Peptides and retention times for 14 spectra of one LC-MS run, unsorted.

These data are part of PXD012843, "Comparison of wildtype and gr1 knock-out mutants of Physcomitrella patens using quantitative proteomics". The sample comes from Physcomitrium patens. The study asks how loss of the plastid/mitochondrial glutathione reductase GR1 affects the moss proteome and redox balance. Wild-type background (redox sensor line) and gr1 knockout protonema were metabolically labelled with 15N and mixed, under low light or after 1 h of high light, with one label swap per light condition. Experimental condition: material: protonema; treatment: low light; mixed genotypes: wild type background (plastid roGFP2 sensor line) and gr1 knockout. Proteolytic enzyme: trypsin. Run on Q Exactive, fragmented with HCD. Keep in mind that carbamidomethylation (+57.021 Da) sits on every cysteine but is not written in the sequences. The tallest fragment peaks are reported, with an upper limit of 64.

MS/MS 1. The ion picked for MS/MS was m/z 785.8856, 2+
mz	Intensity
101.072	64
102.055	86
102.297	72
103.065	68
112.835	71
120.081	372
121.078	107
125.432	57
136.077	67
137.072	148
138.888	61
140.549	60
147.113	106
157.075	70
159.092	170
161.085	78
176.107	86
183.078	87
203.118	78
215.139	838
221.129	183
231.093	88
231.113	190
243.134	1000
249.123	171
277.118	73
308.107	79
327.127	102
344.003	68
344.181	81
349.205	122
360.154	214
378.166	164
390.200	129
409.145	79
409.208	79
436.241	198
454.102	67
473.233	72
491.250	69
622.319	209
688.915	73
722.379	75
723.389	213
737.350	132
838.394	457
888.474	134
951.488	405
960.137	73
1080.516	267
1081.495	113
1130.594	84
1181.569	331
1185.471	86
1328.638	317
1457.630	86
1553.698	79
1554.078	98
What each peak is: 147.113 -> y1, 349.205 -> y3, 436.241 -> y4, 622.319 -> y5, 737.350 -> y6, 838.394 -> y7, 1080.516 -> y9, 1181.569 -> y10, 1328.638 -> y11, 243.134 -> b2, 390.200 -> b3, 491.250 -> b4, 215.139 -> a2, 221.129 -> int(FT-CO), 231.113 -> int(FT-H2O), 249.123 -> int(FT), 277.118 -> int(EF), 344.181 -> int(TEI), 360.154 -> int(EFT-H2O), 378.166 -> int(EFT), 102.055 -> immonium E, 120.081 -> immonium F, 159.092 -> immonium W
ID: IEFTEITDWSTTK, 0.99
Eluted at 154.1 min

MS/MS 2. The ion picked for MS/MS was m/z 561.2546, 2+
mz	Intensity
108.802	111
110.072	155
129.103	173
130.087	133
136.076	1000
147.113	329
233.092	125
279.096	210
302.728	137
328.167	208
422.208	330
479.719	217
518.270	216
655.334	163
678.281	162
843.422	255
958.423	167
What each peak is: 147.113 -> y1, 518.270 -> y4, 655.334 -> y5, 328.167 -> y5^2, 422.208 -> y7^2, 958.423 -> y8, 479.719 -> y8^2, 279.096 -> b2, 129.103 -> y1-H2O, 130.087 -> y1-NH3, 110.072 -> immonium H, 136.076 -> immonium Y
ID: YDSTHGQWK, 0.99
Eluted at 35.6 min

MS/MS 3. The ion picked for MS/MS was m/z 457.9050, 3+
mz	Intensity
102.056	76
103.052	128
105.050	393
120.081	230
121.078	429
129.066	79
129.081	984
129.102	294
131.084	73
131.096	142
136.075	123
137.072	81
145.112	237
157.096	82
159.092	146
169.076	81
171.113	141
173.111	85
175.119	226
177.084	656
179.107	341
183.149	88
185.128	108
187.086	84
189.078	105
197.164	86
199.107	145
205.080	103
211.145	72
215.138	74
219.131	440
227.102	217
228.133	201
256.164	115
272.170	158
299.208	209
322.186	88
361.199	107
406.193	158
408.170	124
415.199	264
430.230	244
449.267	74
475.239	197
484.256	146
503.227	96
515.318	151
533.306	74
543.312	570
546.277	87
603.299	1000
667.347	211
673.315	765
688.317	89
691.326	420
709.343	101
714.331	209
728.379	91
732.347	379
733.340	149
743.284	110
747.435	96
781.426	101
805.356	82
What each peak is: 175.119 -> y1, 361.199 -> y2, 475.239 -> y3, 546.277 -> y4, 603.299 -> y5, 732.347 -> y6, 415.199 -> y7^2, 430.230 -> b4, 543.312 -> b5, 714.331 -> y6-H2O, 406.193 -> y7-H2O^2, 211.145 -> b2-NH3, 515.318 -> a5, 102.056 -> immonium E, 159.092 -> immonium W
ID: KVSDLPEGANWR, 0.99
Eluted at 84.9 min

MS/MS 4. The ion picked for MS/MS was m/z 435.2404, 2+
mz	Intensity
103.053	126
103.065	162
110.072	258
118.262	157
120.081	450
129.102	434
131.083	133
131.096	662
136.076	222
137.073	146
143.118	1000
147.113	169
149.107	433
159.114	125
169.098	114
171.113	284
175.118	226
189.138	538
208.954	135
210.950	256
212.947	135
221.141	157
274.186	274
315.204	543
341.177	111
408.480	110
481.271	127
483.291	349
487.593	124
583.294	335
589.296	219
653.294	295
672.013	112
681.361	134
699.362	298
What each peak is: 147.113 -> y1, 315.204 -> y3, 483.291 -> y5, 699.362 -> y7, 171.113 -> b2, 129.102 -> y1-H2O, 681.361 -> y7-H2O, 341.177 -> y7-H2O^2, 143.118 -> a2
ID: AVDTPAPAK, 0.90
Eluted at 36.0 min

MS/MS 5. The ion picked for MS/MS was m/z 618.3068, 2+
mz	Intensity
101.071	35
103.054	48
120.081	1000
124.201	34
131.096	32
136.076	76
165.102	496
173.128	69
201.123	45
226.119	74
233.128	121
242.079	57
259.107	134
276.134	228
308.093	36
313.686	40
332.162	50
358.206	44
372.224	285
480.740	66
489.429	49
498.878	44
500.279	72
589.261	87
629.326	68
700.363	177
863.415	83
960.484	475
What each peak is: 372.224 -> y3, 500.279 -> y5, 629.326 -> y6, 700.363 -> y7, 863.415 -> y8, 960.484 -> y9, 480.740 -> y9^2, 276.134 -> b2, 259.107 -> b2-NH3, 226.119 -> int(QP), 332.162 -> int(PYA), 589.261 -> int(PYAEGA), 101.071 -> immonium Q, 120.081 -> immonium F, 136.076 -> immonium Y
ID: FQPYAEGAPQK, 0.99
Eluted at 69.6 min

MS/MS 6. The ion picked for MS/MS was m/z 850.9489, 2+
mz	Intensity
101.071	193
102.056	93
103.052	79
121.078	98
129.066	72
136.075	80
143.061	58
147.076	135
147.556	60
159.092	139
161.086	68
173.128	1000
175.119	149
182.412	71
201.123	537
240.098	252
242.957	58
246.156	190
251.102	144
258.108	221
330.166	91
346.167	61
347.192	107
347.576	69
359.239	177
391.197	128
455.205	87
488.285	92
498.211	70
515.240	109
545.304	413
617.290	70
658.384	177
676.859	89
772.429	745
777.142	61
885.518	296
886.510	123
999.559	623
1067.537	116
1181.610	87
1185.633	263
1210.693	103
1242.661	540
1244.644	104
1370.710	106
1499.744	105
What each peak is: 175.119 -> y1, 246.156 -> y2, 359.239 -> y3, 488.285 -> y4, 545.304 -> y5, 658.384 -> y6, 772.429 -> y7, 885.518 -> y8, 999.559 -> y9, 1185.633 -> y10, 1242.661 -> y11, 1370.710 -> y12, 1499.744 -> y13, 201.123 -> b2, 330.166 -> b3, 515.240 -> b5, 676.859 -> y12-H2O^2, 498.211 -> b5-NH3, 173.128 -> a2, 240.098 -> int(EQ-H2O), 258.108 -> int(EQ), 101.071 -> immonium Q, 102.056 -> immonium E, 159.092 -> immonium W
ID: SIEQGWNLNLGELAR at M+1, 0.90
Eluted at 160.7 min

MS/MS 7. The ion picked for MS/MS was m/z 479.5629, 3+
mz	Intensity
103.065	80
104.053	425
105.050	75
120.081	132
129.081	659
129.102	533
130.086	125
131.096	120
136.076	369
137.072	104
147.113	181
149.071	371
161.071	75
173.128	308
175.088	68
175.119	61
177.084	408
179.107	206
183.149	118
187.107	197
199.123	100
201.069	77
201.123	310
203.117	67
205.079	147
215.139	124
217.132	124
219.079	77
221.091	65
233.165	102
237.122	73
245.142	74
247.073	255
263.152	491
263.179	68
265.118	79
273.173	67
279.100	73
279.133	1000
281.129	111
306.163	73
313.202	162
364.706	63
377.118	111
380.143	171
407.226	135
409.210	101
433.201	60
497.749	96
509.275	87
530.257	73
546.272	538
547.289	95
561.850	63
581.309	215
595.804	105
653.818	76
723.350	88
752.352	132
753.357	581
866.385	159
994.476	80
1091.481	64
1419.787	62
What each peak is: 147.113 -> y1, 407.226 -> y3, 866.385 -> y7, 994.476 -> y8, 497.749 -> y8^2, 546.272 -> y9^2, 595.804 -> y10^2, 247.073 -> b2, 129.102 -> y1-H2O, 130.086 -> y1-NH3, 219.079 -> a2, 104.053 -> immonium M, 136.076 -> immonium Y
ID: MDVPKDENTPYK, 0.99
Eluted at 67.0 min

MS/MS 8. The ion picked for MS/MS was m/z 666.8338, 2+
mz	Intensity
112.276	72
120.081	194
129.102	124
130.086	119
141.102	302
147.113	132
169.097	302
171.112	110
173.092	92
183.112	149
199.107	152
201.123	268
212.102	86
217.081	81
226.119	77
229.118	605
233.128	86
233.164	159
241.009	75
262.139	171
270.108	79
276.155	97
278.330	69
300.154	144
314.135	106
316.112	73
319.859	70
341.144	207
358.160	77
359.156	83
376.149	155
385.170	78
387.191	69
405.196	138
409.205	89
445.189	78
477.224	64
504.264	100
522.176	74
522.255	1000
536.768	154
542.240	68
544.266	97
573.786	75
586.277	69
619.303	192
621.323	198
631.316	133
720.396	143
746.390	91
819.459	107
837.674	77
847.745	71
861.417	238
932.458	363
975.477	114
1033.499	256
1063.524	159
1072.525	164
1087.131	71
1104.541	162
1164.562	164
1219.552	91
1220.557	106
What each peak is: 147.113 -> y1, 276.155 -> y2, 405.196 -> y3, 504.264 -> y4, 746.390 -> y6, 861.417 -> y7, 932.458 -> y8, 1033.499 -> y9, 1104.541 -> y10, 1219.552 -> y11, 229.118 -> b2, 300.154 -> b3, 129.102 -> y1-H2O, 130.086 -> y1-NH3, 387.191 -> y3-H2O, 544.266 -> y10-NH3^2, 201.123 -> a2, 316.112 -> int(ADE), 358.160 -> int(DEL), 359.156 -> int(DATA), 1220.557 -> y11 isotope
ID: LDATADELVEEK, 0.99
Eluted at 106.2 min

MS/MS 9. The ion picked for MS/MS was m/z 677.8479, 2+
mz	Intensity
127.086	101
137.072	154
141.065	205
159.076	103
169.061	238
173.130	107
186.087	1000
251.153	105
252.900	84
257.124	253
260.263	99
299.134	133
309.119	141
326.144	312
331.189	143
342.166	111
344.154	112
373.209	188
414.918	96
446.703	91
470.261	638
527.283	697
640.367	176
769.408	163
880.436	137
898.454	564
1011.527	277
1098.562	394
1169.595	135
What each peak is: 373.209 -> y3, 470.261 -> y4, 527.283 -> y5, 640.367 -> y6, 769.408 -> y7, 898.454 -> y8, 1011.527 -> y9, 1098.562 -> y10, 1169.595 -> y11, 186.087 -> b2, 257.124 -> b3, 344.154 -> b4, 880.436 -> y8-H2O, 169.061 -> b2-NH3, 326.144 -> b4-H2O, 141.065 -> int(AS-H2O), 159.076 -> int(AS)
ID: ANASIEEIGPPEK, 0.99
Eluted at 93.5 min

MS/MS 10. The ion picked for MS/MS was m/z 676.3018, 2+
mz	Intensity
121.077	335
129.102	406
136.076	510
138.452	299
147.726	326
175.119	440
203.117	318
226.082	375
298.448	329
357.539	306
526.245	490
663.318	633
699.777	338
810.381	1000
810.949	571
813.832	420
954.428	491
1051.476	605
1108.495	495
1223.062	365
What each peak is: 175.119 -> y1, 663.318 -> y5, 810.381 -> y6, 954.428 -> y8, 1051.476 -> y9, 526.245 -> y9^2, 1108.495 -> y10, 226.082 -> b2-H2O
ID: ENGPGSFDELMR, 0.99
Eluted at 129.1 min

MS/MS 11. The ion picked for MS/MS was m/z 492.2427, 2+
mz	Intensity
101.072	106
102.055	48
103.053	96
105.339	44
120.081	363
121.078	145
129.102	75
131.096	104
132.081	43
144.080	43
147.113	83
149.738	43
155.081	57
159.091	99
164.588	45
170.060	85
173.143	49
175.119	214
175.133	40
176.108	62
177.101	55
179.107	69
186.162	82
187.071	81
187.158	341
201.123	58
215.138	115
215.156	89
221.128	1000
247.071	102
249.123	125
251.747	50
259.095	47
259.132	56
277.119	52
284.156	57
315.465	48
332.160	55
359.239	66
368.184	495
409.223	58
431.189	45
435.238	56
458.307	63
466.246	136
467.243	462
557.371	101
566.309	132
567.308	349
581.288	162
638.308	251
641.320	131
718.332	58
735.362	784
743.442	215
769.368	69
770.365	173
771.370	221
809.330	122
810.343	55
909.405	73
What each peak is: 175.119 -> y1, 581.288 -> y4, 638.308 -> y5, 735.362 -> y6, 368.184 -> y6^2, 249.123 -> b2, 718.332 -> y6-NH3, 221.128 -> a2, 155.081 -> int(PG), 120.081 -> immonium F
ID: TFPGCFVR, 0.95
Eluted at 110.7 min

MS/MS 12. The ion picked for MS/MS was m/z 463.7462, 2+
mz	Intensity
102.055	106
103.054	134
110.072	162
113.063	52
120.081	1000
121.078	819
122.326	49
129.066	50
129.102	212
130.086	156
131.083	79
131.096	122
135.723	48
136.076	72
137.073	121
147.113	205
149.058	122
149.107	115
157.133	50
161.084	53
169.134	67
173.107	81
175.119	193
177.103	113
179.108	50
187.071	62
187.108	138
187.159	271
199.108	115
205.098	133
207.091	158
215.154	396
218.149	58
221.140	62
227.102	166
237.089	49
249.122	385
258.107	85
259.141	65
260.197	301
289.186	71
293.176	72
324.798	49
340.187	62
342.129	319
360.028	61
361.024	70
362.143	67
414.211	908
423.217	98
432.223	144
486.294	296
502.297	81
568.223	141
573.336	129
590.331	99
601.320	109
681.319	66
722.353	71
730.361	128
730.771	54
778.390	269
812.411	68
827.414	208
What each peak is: 147.113 -> y1, 260.197 -> y2, 486.294 -> y4, 601.320 -> y5, 730.361 -> y6, 827.414 -> y7, 414.211 -> y7^2, 129.102 -> y1-H2O, 130.086 -> y1-NH3, 169.134 -> a2, 340.187 -> int(PEI), 342.129 -> int(PED), 568.223 -> int(PEDPE), 102.055 -> immonium E
ID: VPEDPEIK, 0.99
Eluted at 59.1 min

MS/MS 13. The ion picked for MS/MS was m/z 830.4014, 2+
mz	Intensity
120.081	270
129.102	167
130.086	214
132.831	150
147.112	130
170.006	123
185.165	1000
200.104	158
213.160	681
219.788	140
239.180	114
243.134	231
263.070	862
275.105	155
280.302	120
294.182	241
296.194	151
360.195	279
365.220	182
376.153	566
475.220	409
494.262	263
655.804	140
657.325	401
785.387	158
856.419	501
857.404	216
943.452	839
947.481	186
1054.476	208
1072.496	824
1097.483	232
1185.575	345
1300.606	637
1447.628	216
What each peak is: 147.112 -> y1, 294.182 -> y2, 365.220 -> y3, 494.262 -> y4, 657.325 -> y5, 785.387 -> y6, 856.419 -> y7, 943.452 -> y8, 1072.496 -> y9, 1185.575 -> y10, 1300.606 -> y11, 1447.628 -> y12, 213.160 -> b2, 360.195 -> b3, 475.220 -> b4, 129.102 -> y1-H2O, 130.086 -> y1-NH3, 1054.476 -> y9-H2O, 296.194 -> b3-CH4SO, 857.404 -> b8-H2O, 185.165 -> a2, 200.104 -> int(AQ), 243.134 -> int(LE), 263.070 -> int(M(+15.99)D), 376.153 -> int(M(+15.99)DL), 120.081 -> immonium F
ID: LVM(+15.99)DLESAQYEAFK, 0.98
Eluted at 134.5 min

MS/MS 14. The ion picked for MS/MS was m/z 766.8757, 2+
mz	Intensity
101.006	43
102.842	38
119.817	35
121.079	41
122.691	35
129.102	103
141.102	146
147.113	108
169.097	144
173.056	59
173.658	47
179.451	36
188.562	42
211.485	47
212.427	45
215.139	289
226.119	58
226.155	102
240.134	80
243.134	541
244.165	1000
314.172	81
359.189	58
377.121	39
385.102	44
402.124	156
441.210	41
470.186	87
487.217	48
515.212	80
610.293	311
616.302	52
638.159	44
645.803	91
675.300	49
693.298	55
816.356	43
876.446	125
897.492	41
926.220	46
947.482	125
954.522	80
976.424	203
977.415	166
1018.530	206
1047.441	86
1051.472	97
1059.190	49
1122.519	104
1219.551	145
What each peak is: 147.113 -> y1, 244.165 -> y2, 359.189 -> y3, 616.302 -> y5, 1051.472 -> y9, 1122.519 -> y10, 1219.551 -> y11, 610.293 -> y11^2, 645.803 -> y12^2, 243.134 -> b2, 314.172 -> b3, 129.102 -> y1-H2O, 226.155 -> y2-H2O, 215.139 -> a2, 141.102 -> int(AP-CO), 169.097 -> int(AP), 226.119 -> int(PAG), 240.134 -> int(APA), 441.210 -> int(PAGSQ)
ID: LEAPAGSQYAWDPK, 0.99
Probably co-isolated: DGDNIAAGESIM(+15.99)VPK, 2+, precursor 766.87. Ions: 173.056 -> b2, 402.124 -> b4, 515.212 -> b5, 876.446 -> y8, 947.482 -> y9
Eluted at 121.2 min